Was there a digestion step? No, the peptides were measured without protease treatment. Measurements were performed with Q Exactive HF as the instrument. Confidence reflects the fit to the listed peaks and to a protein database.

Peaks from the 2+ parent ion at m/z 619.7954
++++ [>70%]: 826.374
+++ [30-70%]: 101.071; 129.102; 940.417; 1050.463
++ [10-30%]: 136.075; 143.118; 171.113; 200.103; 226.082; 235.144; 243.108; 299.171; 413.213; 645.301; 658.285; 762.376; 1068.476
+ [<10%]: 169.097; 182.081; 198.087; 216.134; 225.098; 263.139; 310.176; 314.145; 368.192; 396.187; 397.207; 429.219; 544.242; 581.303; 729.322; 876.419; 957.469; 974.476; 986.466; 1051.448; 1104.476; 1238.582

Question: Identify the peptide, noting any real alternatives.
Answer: VAQNPANM[+15.9949]SKY (confident, 99%)

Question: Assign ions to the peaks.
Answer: 826.374 y7 | 101.071 immonium Q | 940.417 y8 | 1050.463 y9-H2O | 171.113 b2 | 299.171 b3 | 243.108 int. QN | 143.118 a2 | 762.376 y7-CH4SO | 645.301 int. PANM[+15.9949]SK | 413.213 b4 | 136.075 immonium Y | 658.285 y5 | 200.103 int. AQ | 1068.476 y9 | 314.145 int. AQN | 1238.582 precursor | 182.081 y1 | 544.242 y4 | 876.419 y8-CH4SO | 396.187 b4-NH3 | 1051.448 y9-NH3 | 216.134 int. SK | 310.176 y2 | 729.322 y6 | 397.207 y3 | 169.097 int. PA | 581.303 b6